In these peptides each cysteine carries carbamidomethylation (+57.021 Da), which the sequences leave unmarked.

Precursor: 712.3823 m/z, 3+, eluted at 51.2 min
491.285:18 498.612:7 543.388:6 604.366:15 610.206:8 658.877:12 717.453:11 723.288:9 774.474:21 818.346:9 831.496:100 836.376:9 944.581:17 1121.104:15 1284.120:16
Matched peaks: 491.29 [y_5] | 604.37 [y_6 +L] | 717.45 [y_7 +I] | 774.47 [y_8 +G] | 831.50 [y_9 +G] | 944.58 [y_10 +L] | 610.21 [b_5] | 723.29 [b_6 +L] | 836.38 [b_7 +L]
Peptide call: DDSEYLLLNQLGGILGLSSK - 0.90
Elemental formula: C94H155N23O33 | Precursor error: +4.4 ppm | Share of listed intensity explained: 76% | Bond coverage: 9 of 19 | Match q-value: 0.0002 | Measured neutral mass: 2134.125 Da | Order not fixed by the main ion series: D1-Y5, L8-Q10, G16-K20

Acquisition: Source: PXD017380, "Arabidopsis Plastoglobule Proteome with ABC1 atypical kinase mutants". Source species: Arabidopsis thaliana. Recorded for this sample: strain: Col-0; time: 2.5 weeks growth; medium: soil, 16 hour photoperiod. The protease here was trypsin. Tandem mass spectra were obtained on Q Exactive.